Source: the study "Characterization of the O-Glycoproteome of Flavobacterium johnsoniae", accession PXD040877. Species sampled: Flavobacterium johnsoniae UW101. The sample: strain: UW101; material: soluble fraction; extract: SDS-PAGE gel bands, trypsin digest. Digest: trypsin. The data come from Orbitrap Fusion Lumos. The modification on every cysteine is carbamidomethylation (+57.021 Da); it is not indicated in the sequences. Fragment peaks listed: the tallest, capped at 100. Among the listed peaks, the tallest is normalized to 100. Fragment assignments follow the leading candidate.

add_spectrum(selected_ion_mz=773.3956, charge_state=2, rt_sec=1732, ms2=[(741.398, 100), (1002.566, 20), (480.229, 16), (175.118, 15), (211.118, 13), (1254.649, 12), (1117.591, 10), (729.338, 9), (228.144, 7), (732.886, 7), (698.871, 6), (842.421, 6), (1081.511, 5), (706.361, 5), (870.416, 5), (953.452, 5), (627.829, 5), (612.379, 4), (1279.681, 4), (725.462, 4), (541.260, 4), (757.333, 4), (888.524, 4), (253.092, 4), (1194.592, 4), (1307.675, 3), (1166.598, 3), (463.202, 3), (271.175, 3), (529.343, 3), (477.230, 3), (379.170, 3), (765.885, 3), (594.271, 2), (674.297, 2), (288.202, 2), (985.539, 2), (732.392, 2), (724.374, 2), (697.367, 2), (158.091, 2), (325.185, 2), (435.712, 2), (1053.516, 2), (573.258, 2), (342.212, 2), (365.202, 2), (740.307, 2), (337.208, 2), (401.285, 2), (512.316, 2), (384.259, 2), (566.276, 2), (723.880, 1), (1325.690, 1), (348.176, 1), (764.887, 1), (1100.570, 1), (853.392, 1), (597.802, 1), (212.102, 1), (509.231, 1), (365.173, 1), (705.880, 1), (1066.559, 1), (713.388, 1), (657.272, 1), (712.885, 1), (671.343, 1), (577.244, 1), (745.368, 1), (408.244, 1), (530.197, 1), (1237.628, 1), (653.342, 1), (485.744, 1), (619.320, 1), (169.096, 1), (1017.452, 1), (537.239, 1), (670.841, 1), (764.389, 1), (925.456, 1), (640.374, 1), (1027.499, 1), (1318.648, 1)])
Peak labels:
mz,ion
158.091,y1-NH3
175.118,y1
211.118,b2-NH3
228.144,b2
271.175,y2-NH3
288.202,y2
337.208,a3
348.176,b3-NH3
365.202,b3
379.170,b6++
384.259,y3-NH3
401.285,y3
435.712,b7++
463.202,b4-NH3
480.229,b4
509.231,b8++
512.316,y4-NH3
529.343,y4
530.197,int(HDNY)
566.276,a5
573.258,b9++
577.244,b5-NH3
594.271,b5
612.379,y5-CH4SO
725.462,y6-CH4SO
729.338,a6
740.307,b6-NH3
741.398,parent-CH4SO++
757.333,b6
764.389,parent-H2O++
764.887,parent-NH3++
842.421,a7
853.392,b7-NH3
870.416,b7
888.524,y7-CH4SO
953.452,b8-CH4SO
1002.566,y8-CH4SO
1017.452,b8
1066.559,y8
1081.511,b9-CH4SO
1117.591,y9-CH4SO
1194.592,b10-CH4SO
1254.649,y10-CH4SO
1307.675,b11-CH4SO
1318.648,y10
Candidates: {"ARHDNYLM[Oxidation]QLLR": "99%"}
PTMs: oxidation on M8
Theoretical neutral mass: 1544.7882 Da
Precursor error: -7.5 ppm
Matched intensity: 77%
Backbone bonds with an ion: 10 of 11
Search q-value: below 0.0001
Organism: Flavobacterium johnsoniae
Neutral mass: 1544.777 Da
Residues whose order the peaks leave open: A1-R2